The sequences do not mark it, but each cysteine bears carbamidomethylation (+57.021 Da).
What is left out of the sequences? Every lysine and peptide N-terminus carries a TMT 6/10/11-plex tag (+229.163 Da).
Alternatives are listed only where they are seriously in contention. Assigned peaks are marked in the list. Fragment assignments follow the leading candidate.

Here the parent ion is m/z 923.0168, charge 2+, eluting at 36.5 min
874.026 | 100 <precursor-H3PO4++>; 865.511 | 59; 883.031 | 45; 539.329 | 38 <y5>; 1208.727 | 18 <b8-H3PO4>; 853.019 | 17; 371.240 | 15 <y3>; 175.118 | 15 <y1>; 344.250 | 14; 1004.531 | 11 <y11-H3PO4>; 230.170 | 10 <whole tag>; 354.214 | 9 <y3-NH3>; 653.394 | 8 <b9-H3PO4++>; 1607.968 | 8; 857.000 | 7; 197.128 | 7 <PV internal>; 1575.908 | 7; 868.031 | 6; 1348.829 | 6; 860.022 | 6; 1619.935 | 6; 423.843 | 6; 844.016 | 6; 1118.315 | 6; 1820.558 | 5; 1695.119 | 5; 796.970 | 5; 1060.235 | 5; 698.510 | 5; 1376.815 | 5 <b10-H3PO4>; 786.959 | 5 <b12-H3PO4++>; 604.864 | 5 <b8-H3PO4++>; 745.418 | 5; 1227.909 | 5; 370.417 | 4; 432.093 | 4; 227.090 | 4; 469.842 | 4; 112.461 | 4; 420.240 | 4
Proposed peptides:
1) RKPNAGGS[+79.9663]PAPVR	90%
Mods: phosphorylation on S8 | Formula: C71[13C]8H136N23[15N]2O23P | Calculated monoisotopic mass: 1844.0188 Da | Precursor error: +0.2 ppm | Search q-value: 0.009 | Neutral mass: 1844.019 Da | Order not fixed by the main ion series: R1-S8, P9-A10, P11-V12

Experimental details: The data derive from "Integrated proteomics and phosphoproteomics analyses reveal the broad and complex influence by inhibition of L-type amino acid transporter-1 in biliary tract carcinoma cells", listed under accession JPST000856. Material from Homo sapiens was analysed. Experimental condition: strain: HuCCT1; material: biliary tract cancer cells; extract: IMAC phosphopeptide enrichment. Digested with trypsin. Acquisition was done on Q Exactive.